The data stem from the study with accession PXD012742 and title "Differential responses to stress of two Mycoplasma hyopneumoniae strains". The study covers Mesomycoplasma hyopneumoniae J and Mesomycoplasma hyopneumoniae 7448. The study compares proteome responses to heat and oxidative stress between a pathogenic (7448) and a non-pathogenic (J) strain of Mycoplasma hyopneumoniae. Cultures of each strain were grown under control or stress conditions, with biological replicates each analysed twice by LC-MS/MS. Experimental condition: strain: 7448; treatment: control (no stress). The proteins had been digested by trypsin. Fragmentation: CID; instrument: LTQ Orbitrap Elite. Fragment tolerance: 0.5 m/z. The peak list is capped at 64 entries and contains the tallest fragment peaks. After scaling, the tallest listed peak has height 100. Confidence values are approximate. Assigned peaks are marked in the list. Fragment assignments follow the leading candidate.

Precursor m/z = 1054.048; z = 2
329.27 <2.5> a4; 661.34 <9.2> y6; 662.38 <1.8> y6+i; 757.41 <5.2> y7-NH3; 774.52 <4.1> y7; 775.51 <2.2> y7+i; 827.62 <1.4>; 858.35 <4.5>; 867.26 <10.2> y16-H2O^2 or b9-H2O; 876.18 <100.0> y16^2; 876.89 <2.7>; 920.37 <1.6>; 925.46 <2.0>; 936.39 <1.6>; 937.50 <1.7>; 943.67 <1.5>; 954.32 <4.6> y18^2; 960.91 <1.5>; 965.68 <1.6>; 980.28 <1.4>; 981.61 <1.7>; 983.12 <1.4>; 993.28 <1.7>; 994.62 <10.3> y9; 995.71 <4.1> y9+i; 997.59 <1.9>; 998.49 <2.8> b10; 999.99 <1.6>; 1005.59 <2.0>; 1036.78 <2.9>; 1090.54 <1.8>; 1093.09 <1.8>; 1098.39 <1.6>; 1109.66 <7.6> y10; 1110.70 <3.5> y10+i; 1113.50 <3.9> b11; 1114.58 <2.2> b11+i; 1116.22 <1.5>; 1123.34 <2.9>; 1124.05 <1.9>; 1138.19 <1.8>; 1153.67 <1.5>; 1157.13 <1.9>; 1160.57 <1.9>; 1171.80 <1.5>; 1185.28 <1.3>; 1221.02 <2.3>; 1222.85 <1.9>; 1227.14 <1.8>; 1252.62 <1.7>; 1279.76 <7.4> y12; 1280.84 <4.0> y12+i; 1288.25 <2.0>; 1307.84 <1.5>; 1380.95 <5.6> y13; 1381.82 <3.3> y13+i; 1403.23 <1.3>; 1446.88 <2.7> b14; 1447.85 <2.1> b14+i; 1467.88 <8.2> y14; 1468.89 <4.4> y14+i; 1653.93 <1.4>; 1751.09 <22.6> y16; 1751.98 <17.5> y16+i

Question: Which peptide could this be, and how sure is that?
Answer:
  SIGVPWSTGLDGYIGSEQLK	0.99

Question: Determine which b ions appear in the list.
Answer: b10, b11 and b14.